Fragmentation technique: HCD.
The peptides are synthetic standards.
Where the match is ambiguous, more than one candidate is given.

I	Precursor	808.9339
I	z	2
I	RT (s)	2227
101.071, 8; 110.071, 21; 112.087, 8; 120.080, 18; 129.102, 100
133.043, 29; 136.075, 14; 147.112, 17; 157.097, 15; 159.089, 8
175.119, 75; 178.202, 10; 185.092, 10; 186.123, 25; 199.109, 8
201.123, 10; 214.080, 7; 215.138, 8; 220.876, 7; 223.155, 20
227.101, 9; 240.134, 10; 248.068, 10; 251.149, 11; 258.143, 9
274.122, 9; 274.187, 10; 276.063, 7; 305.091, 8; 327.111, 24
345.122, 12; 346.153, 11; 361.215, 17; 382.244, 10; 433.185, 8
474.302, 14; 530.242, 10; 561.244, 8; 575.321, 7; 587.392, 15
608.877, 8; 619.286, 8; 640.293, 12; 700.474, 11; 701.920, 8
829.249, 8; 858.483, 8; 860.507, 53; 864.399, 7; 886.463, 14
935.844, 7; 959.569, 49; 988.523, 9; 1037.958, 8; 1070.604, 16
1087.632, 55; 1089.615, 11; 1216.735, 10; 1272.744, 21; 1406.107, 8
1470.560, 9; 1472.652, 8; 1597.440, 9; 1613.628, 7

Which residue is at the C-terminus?
Residue: arginine (R).

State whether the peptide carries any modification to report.
Yes. Modification list: carbamidomethylation on C3 and carbamidomethylation on C8.

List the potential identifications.
PSC[Carbamidomethyl]GKQVC[Carbamidomethyl]LLLSVR
P(correct): 99%

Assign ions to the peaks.
101.07 immonium Q; 112.09 immonium R-NH3; 133.04 immonium C(cam); 157.10 a2; 175.12 y1; 185.09 b2; 186.12 internal GK; 201.12 internal LS; 248.07 internal SC[Carbamidomethyl]; 274.12 internal C[Carbamidomethyl]L; 274.19 y2; 305.09 internal SC[Carbamidomethyl]G; 327.11 b3-H2O; 345.12 b3; 346.15 internal C[Carbamidomethyl]GK; 361.22 y3; 433.19 internal SC[Carbamidomethyl]GK; 474.30 y4; 530.24 b5; 587.39 y5; 640.29 b6-H2O; 700.47 y6; 860.51 y7; 959.57 y8; 1070.60 y9-NH3; 1087.63 y9; 1272.74 y11

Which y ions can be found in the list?
y1, y2, y3, y4, y5, y6, y7, y8, y9 and y11.

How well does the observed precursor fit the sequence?
The m/z calculates to 808.9342, so the error is -0.4 ppm.

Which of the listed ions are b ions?
b2, b3 and b5.